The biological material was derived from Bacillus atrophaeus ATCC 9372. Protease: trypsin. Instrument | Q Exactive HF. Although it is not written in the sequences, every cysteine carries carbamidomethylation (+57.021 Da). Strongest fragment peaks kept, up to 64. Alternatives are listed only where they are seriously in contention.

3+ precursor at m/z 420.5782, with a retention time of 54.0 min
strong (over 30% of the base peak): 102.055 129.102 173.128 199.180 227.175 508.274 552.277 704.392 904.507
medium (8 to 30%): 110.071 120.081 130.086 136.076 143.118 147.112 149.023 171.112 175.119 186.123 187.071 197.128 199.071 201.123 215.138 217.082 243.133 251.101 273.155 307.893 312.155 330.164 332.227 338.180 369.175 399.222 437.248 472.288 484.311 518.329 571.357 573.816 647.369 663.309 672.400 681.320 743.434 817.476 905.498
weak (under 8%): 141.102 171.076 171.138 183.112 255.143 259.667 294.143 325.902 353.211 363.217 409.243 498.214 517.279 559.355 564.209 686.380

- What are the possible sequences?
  {"LLESIGEVSGKK": "99%"}

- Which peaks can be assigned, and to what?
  {"199.18": "a2", "704.39": "y7", "129.10": "y1-H2O", "904.51": "y9", "227.18": "b2", "508.27": "y10-H2O^2+", "102.06": "immonium E", "518.33": "y5", "147.11": "y1", "817.48": "y8", "312.16": "internal LES-H2O", "399.22": "internal IGEV", "130.09": "y1-NH3", "332.23": "y3", "573.82": "y11^2+", "647.37": "y6", "273.16": "internal SGK", "330.16": "internal LES", "686.38": "y7-H2O", "517.28": "y10^2+", "259.67": "y5^2+", "409.24": "y8^2+", "255.14": "internal SGK-H2O"}